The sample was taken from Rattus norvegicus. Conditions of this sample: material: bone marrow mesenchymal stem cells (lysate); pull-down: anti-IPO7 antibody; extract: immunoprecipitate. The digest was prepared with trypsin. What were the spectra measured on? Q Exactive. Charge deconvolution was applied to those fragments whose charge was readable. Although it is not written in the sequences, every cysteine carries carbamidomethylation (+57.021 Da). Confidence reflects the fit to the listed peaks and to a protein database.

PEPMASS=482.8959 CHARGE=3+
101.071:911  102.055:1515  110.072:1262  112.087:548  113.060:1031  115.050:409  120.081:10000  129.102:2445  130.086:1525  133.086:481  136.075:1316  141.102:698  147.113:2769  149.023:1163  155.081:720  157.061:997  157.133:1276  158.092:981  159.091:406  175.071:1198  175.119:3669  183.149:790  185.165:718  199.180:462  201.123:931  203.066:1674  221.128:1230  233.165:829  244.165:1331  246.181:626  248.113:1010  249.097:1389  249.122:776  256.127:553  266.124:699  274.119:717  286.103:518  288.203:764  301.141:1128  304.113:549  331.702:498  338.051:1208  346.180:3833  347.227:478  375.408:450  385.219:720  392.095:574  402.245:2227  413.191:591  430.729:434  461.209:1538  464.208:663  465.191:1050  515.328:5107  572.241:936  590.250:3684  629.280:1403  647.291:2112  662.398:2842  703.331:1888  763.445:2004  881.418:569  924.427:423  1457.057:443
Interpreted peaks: 101.071 -> a(1), 102.055 -> imm E, 110.072 -> imm H, 112.087 -> imm R-NH3, 120.081 -> imm F, 158.092 -> y(1)-NH3, 175.119 -> y(1), 248.113 -> b(2)-H2O, 249.097 -> b(2)-NH3, 266.124 -> b(2), 346.180 -> y(3), 413.191 -> b(3), 461.209 -> y(4), 572.241 -> y(5)-H2O, 590.250 -> y(5), 629.280 -> b(5)-H2O, 647.291 -> b(5), 703.331 -> y(6)
Sequence: QHFSFPLEDGNR (prob. 99%)
Mods: none; Order taken from the database: Q1-H2, S4-F5, G10-N11